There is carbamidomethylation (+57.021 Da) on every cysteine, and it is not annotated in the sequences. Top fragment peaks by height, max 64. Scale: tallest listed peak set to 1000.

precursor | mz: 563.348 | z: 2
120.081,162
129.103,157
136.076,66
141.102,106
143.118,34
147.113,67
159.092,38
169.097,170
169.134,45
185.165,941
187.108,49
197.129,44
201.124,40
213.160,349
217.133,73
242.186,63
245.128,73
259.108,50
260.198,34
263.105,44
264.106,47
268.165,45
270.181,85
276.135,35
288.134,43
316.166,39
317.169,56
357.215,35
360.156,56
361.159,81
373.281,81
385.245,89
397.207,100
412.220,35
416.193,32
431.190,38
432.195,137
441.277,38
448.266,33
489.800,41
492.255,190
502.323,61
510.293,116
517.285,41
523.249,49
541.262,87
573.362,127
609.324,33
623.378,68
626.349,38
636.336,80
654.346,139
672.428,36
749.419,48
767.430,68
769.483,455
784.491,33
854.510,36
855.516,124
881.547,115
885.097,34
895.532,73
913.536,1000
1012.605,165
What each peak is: 147.11: y1, 260.20: y2, 373.28: y3, 502.32: y4, 573.36: y5, 672.43: y6, 769.48: y7, 385.25: y7++, 913.54: y9, 1012.61: y10, 213.16: b2, 270.18: b3, 357.22: b4, 129.10: y1-H2O, 895.53: y9-H2O, 448.27: y9-H2O++, 185.17: a2, 242.19: a3, 169.13: internal PV-CO, 197.13: internal PV, 268.17: internal PVA, 397.21: internal PVAE, 510.29: internal PVAEL, 623.38: internal PVAELL
Peptide: IVGSPVAELLK, near certain, 99%
Modifications: none; Elemental formula: C52H92N12O15; Calculated mass: 1124.6805 Da; Explained intensity: 61%; Bond coverage: 10 of 10; From protein: C-1-tetrahydrofolate synthase, cytoplasmic (ADE3, P07245); Location: 173-183; Protein's organism: Saccharomyces cerevisiae; Termini: one end was not made by the enzyme

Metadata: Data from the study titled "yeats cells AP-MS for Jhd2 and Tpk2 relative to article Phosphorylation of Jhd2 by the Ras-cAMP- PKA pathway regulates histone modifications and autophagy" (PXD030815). This sample is of Saccharomyces cerevisiae origin. Conditions of this sample: material: affinity-purified protein complexes from cell lysate; medium: YPD rich medium; time: grown to OD600 1.0; extract: anti-FLAG or IgG bead affinity purification, on-bead trypsin digest. Protease for the digest: trypsin. Recorded with HCD fragmentation (instrument: Q Exactive HF).